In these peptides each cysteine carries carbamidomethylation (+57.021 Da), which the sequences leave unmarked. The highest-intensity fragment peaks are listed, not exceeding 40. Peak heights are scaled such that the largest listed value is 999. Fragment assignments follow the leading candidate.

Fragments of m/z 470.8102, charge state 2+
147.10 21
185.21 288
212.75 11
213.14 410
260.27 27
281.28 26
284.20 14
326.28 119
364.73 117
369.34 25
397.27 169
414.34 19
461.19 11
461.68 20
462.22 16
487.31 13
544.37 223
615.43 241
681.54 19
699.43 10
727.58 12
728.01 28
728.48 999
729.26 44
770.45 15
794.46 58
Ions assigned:
728.48 → y7
213.14 → b2
185.21 → a2
615.43 → y6
544.37 → y5
397.27 → b4
326.28 → b3
364.73 → y7(2+)
794.46 → b8
260.27 → y2
369.34 → a4
147.10 → y1
Likeliest peptide: LVIAGQVLK
Chance of being right: 0.99
Modifications: none | Molecular formula: C44H81N11O11 | Mass error: -6.2 ppm | Intensity explained: 91% | Observed mass: 939.606 Da

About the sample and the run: In terms of species, the sample is from Prymnesium parvum. Proteins were proteolysed with trypsin. How were the spectra acquired? On Orbitrap Fusion, using CID. MS2 resolution: low (0.5 m/z tolerance).